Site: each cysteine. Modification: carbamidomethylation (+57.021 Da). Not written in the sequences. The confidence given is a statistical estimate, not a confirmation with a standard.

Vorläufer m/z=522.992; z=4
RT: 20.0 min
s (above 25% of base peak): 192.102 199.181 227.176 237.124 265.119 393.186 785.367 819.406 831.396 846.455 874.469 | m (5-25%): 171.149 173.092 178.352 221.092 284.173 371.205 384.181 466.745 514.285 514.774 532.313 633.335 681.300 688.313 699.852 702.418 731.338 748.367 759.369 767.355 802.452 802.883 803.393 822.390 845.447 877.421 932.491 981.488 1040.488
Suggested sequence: YTYGSSSGPHAPVPSAMDHK
Estimated probability: 90%
PTMs: none
Bond coverage: 8 of 19
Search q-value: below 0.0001
Order taken from the database: Y1-T2, S6-A11, P12-V13, S15-D18, H19-K20
Peak annotations: 237.12: a2, 831.40: y17²⁺, 785.37: y7, 393.19: y7²⁺, 265.12: b2, 284.17: y2, 688.31: y6, 822.39: y17-H2O²⁺, 981.49: y9, 759.37: y15²⁺, 767.36: y7-H2O, 802.88: y16²⁺, 384.18: y7-H2O²⁺

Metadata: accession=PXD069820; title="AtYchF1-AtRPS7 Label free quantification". Origin (species): Arabidopsis thaliana. Conditions of this sample: material: whole seedlings; time: 11 days old. Protease used: trypsin. Mass spectrometer Orbitrap Fusion Lumos, fragmentation HCD.